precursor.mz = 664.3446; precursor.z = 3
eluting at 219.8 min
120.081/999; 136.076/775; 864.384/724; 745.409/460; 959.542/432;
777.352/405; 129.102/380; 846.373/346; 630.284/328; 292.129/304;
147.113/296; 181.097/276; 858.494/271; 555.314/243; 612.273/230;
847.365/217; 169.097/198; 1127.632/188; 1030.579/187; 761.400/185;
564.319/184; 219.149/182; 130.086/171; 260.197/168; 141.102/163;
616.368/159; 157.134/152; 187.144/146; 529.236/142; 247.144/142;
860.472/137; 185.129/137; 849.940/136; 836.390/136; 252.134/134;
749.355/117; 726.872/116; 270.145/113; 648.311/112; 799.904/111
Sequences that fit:
1. (carb)-DRDVTFSPATIENELIK - 99%
Elemental formula: C86H139N23O31
Calculated monoisotopic mass: 1990.0007 Da
Precursor mass error: +5.6 ppm
Cleavages seen: 12 of 16
Taxon: Homo sapiens
Neutral mass: 1990.012 Da
Order not shown by the fragments: D1-V4, N13-E14
Peak annotations:
120.081/999 "imm F"; 136.076/775 "?"; 864.384/724 "b7"; 745.409/460 "y6"; 959.542/432 "y8";
777.352/405 "b6"; 129.102/380 "y1-H2O"; 846.373/346 "b7-H2O"; 630.284/328 "b5"; 292.129/304 "?";
147.113/296 "y1"; 181.097/276 "?"; 858.494/271 "y7"; 555.314/243 "y10-H2O++"; 612.273/230 "b5-H2O";
847.365/217 "b7-NH3"; 169.097/198 "int. PA"; 1127.632/188 "y10"; 1030.579/187 "y9"; 761.400/185 "?";
564.319/184 "y10++"; 219.149/182 "?"; 130.086/171 "y1-NH3"; 260.197/168 "y2"; 141.102/163 "int. PA-CO";
616.368/159 "y5"; 157.134/152 "?"; 187.144/146 "y3++"; 529.236/142 "b4"; 247.144/142 "?";
860.472/137 "?"; 185.129/137 "?"; 849.940/136 "?"; 836.390/136 "a7"; 252.134/134 "int. PAT-H2O";
749.355/117 "a6"; 726.872/116 "?"; 270.145/113 "int. PAT"; 648.311/112 "?"; 799.904/111 "?"

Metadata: Species: Homo sapiens. Sample conditions: material: cell line; strain: SNU119. Protein cleavage by trypsin. Ion dissociation was performed by HCD.